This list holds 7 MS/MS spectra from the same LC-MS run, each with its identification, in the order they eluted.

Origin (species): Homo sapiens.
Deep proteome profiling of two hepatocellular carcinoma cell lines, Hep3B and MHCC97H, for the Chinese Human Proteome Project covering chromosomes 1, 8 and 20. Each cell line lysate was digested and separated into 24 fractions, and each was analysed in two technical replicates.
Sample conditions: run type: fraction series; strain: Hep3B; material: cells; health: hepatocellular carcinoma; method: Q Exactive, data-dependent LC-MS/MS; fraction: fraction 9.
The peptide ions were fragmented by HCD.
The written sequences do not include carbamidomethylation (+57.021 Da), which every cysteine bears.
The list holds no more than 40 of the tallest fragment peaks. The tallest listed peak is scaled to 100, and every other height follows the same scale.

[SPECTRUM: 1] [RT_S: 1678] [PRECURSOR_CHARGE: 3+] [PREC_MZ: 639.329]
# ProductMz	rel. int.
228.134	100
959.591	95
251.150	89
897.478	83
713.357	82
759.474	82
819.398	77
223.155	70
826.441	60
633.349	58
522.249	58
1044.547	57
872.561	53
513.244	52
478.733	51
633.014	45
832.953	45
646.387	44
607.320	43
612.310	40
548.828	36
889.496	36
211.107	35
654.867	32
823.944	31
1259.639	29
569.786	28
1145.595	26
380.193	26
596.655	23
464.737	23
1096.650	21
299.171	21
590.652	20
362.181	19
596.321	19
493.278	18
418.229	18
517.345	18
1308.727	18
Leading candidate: VQASLSANTFAITGHAEAK
Match confidence: 90%
Monoisotopic mass: 1914.9799 Da
Order not shown by the fragments: V1-Q2, S4-A7, G14-H15, A16-K19
Ion assignments: b2-NH3 (211.107), b2 (228.134), b3 (299.171), y4 (418.229), y6 (612.310), y7 (713.357), y8 (826.441), y9 (897.478), y10 (1044.547), y11 (1145.595), y12 (1259.639)

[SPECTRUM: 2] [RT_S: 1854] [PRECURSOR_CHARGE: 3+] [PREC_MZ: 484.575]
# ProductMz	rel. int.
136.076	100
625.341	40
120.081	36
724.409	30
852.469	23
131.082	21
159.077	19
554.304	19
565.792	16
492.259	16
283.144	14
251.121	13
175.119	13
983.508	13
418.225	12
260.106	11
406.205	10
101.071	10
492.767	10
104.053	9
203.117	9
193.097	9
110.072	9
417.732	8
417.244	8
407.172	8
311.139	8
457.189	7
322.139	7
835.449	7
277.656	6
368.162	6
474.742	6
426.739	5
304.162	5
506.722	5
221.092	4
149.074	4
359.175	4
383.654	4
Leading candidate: TGYFMQVAHLER
Match confidence: 99%
Monoisotopic mass: 1450.7027 Da
From protein: ATP-dependent RNA helicase DHX15 (DHX15, O43143)
Species: Homo sapiens
Order not shown by the fragments: T1-G2
Ion assignments: Imm-Q (101.071), Imm-M (104.053), Imm-H (110.072), Imm-F (120.081), a2 (131.082), Imm-Y (136.076), b2 (159.077), y1 (175.119), GY-CO internal (193.097), GY internal (221.092), MQ internal (260.106), y4²⁺ (277.656), YF-CO internal (283.144), y2 (304.162), YF internal (311.139), b3 (322.139), MQV internal (359.175), GYF internal (368.162), FMQ internal (407.172), y3 (417.244), y7-H2O²⁺ (417.732), y7-NH3²⁺ (418.225), y7²⁺ (426.739), y8²⁺ (492.259), y4 (554.304), y9²⁺ (565.792), y5 (625.341), y6 (724.409), y7-NH3 (835.449), y7 (852.469), y8 (983.508)

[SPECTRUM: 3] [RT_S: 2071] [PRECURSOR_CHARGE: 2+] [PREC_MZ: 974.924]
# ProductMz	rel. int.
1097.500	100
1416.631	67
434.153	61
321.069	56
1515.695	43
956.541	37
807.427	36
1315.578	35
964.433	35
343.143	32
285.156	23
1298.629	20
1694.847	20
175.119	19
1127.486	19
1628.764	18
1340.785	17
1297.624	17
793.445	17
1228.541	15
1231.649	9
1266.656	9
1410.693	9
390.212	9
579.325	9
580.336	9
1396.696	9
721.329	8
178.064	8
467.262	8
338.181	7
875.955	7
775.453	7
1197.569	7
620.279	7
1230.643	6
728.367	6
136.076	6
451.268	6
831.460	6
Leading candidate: CCIVTSTYGWTANMER
Match confidence: 99%
Monoisotopic mass: 1947.8277 Da
Order not shown by the fragments: G9-W10, A12-E15
Ion assignments: Imm-Y (136.076), y1 (175.119), b2 (321.069), b3 (434.153), y5 (620.279), y6 (721.329), y8 (964.433), y9 (1127.486), y10 (1228.541), y11 (1315.578), y12 (1416.631), y13 (1515.695), y14 (1628.764)

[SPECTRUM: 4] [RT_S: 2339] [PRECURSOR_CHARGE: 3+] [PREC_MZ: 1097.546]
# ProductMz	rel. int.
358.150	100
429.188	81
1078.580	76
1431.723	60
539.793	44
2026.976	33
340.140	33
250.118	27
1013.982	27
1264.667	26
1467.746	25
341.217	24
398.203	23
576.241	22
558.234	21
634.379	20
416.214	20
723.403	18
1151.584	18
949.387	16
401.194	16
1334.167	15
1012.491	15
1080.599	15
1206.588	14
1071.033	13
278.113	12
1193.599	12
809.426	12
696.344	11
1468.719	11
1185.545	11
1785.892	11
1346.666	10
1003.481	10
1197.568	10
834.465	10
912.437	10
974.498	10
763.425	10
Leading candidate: GYHAPVALLNDIPQSTEQYDPFAEHRPPK
Match confidence: 90%
Monoisotopic mass: 3289.6156 Da
From protein: Splicing factor 3B subunit 1 (SF3B1, O75533)
Species: Homo sapiens
Order not shown by the fragments: G1-H3, P5-A7, L9-D11, P13-Y19, P21-F22, H25-R26, P27-K29
Ion assignments: b3-H2O (340.140), y3 (341.217), b3 (358.150), a4 (401.194), b4 (429.188), y9²⁺ (539.793), y5 (634.379), b7 (696.344), y6 (763.425), b8 (809.426), y7 (834.465), y17²⁺ (1013.982), y9 (1078.580), b11 (1151.584), y10 (1193.599), b12 (1264.667), y25²⁺ (1431.723), y17 (2026.976)

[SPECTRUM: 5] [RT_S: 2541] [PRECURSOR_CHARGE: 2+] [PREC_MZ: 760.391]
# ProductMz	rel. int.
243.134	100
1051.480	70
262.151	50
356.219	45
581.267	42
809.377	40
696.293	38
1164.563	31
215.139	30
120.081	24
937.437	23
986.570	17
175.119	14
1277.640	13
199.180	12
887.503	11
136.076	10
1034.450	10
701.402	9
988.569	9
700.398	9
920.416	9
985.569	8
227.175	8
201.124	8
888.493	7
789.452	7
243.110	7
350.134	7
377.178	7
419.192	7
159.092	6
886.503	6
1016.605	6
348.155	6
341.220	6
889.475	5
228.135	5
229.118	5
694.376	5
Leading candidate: LELLNQLDGFDSR
Match confidence: 99%
Monoisotopic mass: 1518.7678 Da
From protein: 26S proteasome regulatory subunit 4 (PSMC1, P62191)
Species: Homo sapiens
Order not shown by the fragments: L1-E2, G9-F10
Ion assignments: Imm-F (120.081), y1 (175.119), LL-CO internal (199.180), LD-CO internal (201.124), a2 (215.139), LL internal (227.175), LN internal (228.135), LD internal (229.118), NQ internal (243.110), b2 (243.134), y2 (262.151), LLN internal (341.220), FDS internal (350.134), b3 (356.219), y3 (377.178), y5 (581.267), b6-NH3 (694.376), y6 (696.293), y7 (809.377), y8-NH3 (920.416), y8 (937.437), y9-NH3 (1034.450), y9 (1051.480), y10 (1164.563), y11 (1277.640)
Probably co-isolated: EAFAIVSVPLSEVR, 2+, precursor 758.92. Ions: b3 (348.155), b4 (419.192), y6 (700.398), y8 (886.503), y9 (985.569)

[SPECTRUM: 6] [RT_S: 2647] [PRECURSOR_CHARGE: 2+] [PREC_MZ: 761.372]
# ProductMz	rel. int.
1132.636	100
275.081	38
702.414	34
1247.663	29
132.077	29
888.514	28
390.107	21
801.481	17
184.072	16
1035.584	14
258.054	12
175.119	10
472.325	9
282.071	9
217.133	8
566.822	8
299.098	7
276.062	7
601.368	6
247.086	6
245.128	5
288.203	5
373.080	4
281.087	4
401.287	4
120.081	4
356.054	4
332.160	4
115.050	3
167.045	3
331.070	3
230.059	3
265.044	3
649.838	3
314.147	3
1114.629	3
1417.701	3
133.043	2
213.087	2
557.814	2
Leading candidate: NCDPFSVTEALIR
Match confidence: 99%
Monoisotopic mass: 1520.7293 Da
From protein: Glutamine synthetase (GLUL, P15104)
Species: Homo sapiens
Order not shown by the fragments: N1-C2
Ion assignments: Imm-F (120.081), Imm-C(cam) (133.043), y1 (175.119), DP internal (213.087), PF-CO internal (217.133), PF internal (245.128), a2 (247.086), b2-NH3 (258.054), b2 (275.081), y2 (288.203), PFS-H2O internal (314.147), PFS internal (332.160), b3-NH3 (373.080), b3 (390.107), y3 (401.287), y4 (472.325), y10-H2O²⁺ (557.814), y10²⁺ (566.822), y5 (601.368), y6 (702.414), y7 (801.481), y8 (888.514), y9 (1035.584), y10-H2O (1114.629), y10 (1132.636), y11 (1247.663)

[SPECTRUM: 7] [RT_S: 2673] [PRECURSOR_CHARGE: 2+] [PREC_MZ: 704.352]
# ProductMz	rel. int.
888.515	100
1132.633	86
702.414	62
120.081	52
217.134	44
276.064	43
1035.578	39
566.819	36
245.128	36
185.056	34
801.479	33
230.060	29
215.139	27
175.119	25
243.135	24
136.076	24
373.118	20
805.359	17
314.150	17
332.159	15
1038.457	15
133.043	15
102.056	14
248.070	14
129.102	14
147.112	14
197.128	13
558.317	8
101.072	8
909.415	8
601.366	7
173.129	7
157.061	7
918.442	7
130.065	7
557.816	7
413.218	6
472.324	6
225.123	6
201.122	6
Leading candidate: CDPFSVTEALIR
Match confidence: 99%
Monoisotopic mass: 1406.6864 Da
From protein: Glutamine synthetase (GLUL, P15104)
Species: Homo sapiens
Order not shown by the fragments: C1-D2, A9-I11
Ion assignments: Imm-E (102.056), Imm-F (120.081), a1 (133.043), VT-CO internal (173.129), y1 (175.119), VT internal (201.122), PF-CO internal (217.134), PF internal (245.128), a2 (248.070), b2 (276.064), PFS-H2O internal (314.150), PFS internal (332.159), b3 (373.118), y4 (472.324), y10-H2O²⁺ (557.816), y10-H2O²⁺ isotope (558.317), y10²⁺ (566.819), y5 (601.366), y6 (702.414), y7 (801.479), y8 (888.515), y9 (1035.578), y10 (1132.633)